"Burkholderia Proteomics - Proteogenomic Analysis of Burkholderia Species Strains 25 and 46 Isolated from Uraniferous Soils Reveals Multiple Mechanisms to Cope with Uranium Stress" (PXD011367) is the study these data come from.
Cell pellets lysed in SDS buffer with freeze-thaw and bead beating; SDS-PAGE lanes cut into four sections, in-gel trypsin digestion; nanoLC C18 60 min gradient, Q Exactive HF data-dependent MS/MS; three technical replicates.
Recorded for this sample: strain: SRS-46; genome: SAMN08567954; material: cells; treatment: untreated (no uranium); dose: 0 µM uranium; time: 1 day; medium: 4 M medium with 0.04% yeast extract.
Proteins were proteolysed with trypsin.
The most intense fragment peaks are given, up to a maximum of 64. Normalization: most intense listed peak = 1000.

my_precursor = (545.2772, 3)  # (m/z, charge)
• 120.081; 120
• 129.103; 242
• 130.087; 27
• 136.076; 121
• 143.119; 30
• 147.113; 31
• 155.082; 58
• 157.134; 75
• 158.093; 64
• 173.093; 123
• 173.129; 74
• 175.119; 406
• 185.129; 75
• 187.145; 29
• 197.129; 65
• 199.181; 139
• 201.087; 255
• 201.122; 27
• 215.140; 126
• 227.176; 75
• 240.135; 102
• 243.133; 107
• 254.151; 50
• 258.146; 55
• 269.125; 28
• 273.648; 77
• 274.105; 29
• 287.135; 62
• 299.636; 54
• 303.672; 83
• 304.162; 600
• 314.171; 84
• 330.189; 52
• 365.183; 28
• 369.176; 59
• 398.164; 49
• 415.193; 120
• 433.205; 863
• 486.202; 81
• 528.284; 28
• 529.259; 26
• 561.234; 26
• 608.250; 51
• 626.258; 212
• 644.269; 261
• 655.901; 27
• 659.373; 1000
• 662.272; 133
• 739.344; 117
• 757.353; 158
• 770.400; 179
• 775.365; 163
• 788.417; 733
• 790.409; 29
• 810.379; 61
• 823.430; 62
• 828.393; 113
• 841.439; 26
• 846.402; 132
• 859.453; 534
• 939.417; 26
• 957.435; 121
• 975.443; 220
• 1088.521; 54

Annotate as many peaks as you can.
175.119 (y1 +R); 304.162 (y2 +E); 433.205 (y3 +E); 273.648 (y4(2+) +L); 659.373 (y5 +L); 330.189 (y5(2+)); 788.417 (y6 +E); 859.453 (y7 +A); 258.146 (b2 +EK); 561.234 (b5 +MDG); 775.365 (b7 +TL); 846.402 (b8 +A); 975.443 (b9 +E); 1088.521 (b10 +L); 158.093 (y1-NH3); 287.135 (y2-NH3); 415.193 (y3-H2O); 528.284 (y4-H2O); 529.259 (y4-NH3); 770.400 (y6-H2O); 841.439 (y7-H2O); 240.135 (b2-H2O); 486.202 (b4-H2O); 644.269 (b6-H2O); 757.353 (b7-H2O); 828.393 (b8-H2O); 957.435 (b9-H2O); 157.134 (LA-CO internal); 173.093 (AE-CO internal); 185.129 (LA internal); 187.145 (TL-CO internal); 197.129 (TL-H2O internal); 199.181 (LL-CO internal); 201.087 (AE internal); 215.140 (TL internal); 227.176 (LL internal); 243.133 (EL internal); 274.105 (DGT internal); 314.171 (LAE internal)

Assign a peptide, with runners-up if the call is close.
1) EKMDGTLAELLEER, probability 0.99

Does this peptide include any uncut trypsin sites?
After K2; 1 in total.

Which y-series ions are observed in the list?
y1, y2, y3, y4, y5, y6 and y7.

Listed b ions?
b2, b5, b7, b8, b9 and b10.